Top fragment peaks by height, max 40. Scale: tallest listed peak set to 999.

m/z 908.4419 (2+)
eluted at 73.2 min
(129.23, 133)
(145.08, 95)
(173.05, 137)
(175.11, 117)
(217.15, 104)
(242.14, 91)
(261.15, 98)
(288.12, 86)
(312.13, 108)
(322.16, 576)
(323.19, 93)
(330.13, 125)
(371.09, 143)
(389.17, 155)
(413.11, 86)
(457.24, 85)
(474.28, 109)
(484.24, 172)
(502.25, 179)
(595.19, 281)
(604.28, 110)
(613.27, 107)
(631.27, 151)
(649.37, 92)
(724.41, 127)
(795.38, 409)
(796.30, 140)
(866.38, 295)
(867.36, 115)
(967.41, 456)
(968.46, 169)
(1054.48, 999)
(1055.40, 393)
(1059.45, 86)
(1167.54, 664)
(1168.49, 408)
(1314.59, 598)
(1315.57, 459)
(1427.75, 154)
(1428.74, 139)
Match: TASELFLSTAAEGTDFR - 99%
Modifications: none; Elemental formula: C79H122N20O29; Theoretical neutral mass: 1814.8687 Da; Mass error: +0.3 ppm; Explained intensity: 86%; Cleavages seen: 12 of 16; Measured neutral mass: 1814.869 Da
Assignments: 145.08: a2, 173.05: b2, 175.11: y1, 242.14: b3-H2O, 322.16: y2, 371.09: b4-H2O, 389.17: b4, 474.28: a5, 484.24: b5-H2O, 502.25: b5, 595.19: y5, 631.27: b6-H2O, 649.37: b6, 724.41: y6, 795.38: y7, 796.30: y7 isotope, 866.38: y8, 867.36: y8 isotope, 967.41: y9, 968.46: y9 isotope, 1054.48: y10, 1055.40: y10 isotope, 1167.54: y11, 1168.49: y11 isotope, 1314.59: y12, 1315.57: y12 isotope, 1427.75: y13, 1428.74: y13 isotope

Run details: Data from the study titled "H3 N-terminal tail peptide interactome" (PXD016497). Organism: Xenopus laevis. Conditions of this sample: material: egg extract; extract: biotinylated H3.3 N-terminal tail peptide pull-down, streptavidin beads. The sample was digested using trypsin. Instrument: Orbitrap Fusion, HCD. Fragment tolerance: 0.5 m/z.